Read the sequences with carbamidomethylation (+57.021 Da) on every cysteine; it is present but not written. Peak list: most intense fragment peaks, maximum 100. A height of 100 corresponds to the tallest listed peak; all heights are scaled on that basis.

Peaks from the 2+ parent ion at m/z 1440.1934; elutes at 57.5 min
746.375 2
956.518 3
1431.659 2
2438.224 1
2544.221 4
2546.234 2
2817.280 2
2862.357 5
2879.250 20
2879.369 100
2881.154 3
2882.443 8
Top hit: AGKNEVFPIPLDAMNQSN(deam)GAFVQNPGY [very low, 30%]; AGKNEVFPIPLDAMNQSNGAFVQN(deam)PGY [very low, 5%]; AGKNEVFPIPLDAMNQ(deam)SNGAFVQNPGY [very low, 5%]; AGKNEVFPIPLDAMNQSNGAFVQ(deam)NPGY [very low, 5%]
Peak labels (top candidate): 746.375: b7; 956.518: b9; 1431.659: prec-NH3++; 2544.221: b24; 2879.369: prec

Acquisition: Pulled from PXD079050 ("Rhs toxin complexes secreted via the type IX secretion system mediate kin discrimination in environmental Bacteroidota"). The analysed material came from Chryseobacterium nematophagum. Sample details: material: culture supernatant (secreted proteins); time: overnight culture; extract: TCA precipitation. Peptides were produced with trypsin as the protease. The instrument was timsTOF HT.